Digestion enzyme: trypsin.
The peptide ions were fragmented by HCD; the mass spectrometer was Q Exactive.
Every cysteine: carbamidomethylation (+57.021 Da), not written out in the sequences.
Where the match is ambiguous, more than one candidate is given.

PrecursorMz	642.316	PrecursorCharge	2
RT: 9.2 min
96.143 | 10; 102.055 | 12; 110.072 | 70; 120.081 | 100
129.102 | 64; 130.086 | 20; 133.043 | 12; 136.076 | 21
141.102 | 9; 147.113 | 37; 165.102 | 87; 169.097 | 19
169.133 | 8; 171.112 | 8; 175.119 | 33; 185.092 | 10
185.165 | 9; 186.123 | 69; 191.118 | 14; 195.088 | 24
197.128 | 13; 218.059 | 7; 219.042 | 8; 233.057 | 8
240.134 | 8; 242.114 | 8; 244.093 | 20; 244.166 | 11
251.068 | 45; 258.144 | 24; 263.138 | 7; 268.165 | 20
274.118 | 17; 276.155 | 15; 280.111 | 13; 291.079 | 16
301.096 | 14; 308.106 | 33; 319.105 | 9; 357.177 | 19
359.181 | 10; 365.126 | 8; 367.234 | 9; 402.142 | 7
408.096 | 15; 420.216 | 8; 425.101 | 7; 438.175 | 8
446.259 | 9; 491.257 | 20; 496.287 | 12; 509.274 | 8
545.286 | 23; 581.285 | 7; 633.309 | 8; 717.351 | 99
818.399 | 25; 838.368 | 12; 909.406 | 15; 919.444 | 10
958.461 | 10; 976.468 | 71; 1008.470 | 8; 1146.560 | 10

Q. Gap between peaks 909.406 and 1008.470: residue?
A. The residue matching the gap of 99.064 is valine (V), residue mass 99.068.

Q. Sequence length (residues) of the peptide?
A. 12 amino acid residues.

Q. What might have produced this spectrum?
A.
* HGNEATLDAVEK	very high

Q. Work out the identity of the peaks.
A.
102.055 → immonium E
110.072 → immonium H
129.102 → y1-H2O
130.086 → y1-NH3
147.113 → y1
195.088 → b2
258.144 → y2-H2O
276.155 → y2
438.175 → b4
446.259 → y4
633.309 → precursor-H2O++
838.368 → b8
909.406 → b9
958.461 → y9-NH3
1008.470 → b10
1146.560 → y11

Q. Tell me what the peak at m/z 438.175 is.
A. The peak at m/z 438.175 belongs to b4, i.e. the first 4 residues (HGNE), charge 1+.